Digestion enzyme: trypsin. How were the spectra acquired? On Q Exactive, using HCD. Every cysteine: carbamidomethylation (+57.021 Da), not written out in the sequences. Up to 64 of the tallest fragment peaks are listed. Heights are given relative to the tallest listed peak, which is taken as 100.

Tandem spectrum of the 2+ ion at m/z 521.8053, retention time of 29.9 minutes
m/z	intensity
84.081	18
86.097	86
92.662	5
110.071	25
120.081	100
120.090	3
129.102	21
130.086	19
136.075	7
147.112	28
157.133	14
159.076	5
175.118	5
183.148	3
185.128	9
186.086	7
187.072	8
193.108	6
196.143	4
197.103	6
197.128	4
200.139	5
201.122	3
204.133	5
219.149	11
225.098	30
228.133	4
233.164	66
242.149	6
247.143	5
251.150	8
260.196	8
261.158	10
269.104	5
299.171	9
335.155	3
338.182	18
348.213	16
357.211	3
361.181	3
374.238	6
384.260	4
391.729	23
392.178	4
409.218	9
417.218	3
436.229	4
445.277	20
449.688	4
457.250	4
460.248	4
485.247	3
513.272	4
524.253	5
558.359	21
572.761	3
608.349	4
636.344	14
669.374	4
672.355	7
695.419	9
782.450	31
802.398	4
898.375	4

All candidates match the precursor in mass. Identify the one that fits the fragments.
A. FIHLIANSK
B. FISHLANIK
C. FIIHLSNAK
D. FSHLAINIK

Which one? B, FISHLANIK.

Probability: 0.99
Marked peaks:
84.081,imm. K-NH3
86.097,imm. L/I
110.071,imm. H
120.081,imm. F
129.102,y1-H2O
130.086,y1-NH3
147.112,y1
157.133,int(LA-CO)
185.128,int(LA)
186.086,int(AN)
197.103,int(SH-CO)
200.139,int(NI-CO)
201.122,int(IS)
225.098,int(SH)
228.133,int(NI)
233.164,a2
251.150,int(HL)
260.196,y2
261.158,b2
299.171,int(LAN)
338.182,int(ISH)
348.213,y6++
357.211,y3-NH3
374.238,y3
391.729,y7++
409.218,int(SHLA)
436.229,int(HLAN)
445.277,y4
485.247,b4
558.359,y5
669.374,b6
695.419,y6
782.450,y7